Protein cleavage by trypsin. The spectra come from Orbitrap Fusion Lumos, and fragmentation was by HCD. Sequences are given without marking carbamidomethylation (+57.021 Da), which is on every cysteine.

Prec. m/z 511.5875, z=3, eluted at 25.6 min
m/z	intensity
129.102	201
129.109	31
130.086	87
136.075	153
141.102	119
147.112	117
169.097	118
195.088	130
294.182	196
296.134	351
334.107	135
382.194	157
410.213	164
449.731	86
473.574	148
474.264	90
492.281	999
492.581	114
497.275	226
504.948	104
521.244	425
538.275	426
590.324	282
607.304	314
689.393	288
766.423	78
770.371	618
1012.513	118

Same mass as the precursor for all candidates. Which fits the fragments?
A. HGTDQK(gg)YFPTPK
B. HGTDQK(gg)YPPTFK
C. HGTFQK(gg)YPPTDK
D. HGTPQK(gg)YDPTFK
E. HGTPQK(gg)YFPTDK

Chosen: D (HGTPQK(gg)YDPTFK). Matched ions (b and y): 3 for A, 6 for B, 3 for C, 10 for D and 8 for E.

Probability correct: 0.99
Marked peaks:
129.102: y1-18
130.086: y1-17
136.075: imm. Y
147.112: y1
195.088: b2
294.182: y2
296.134: b3
382.194: b6(2+)
474.264: y4-18
492.281: y4
521.244: b5
607.304: y5
770.371: y6
1012.513: y7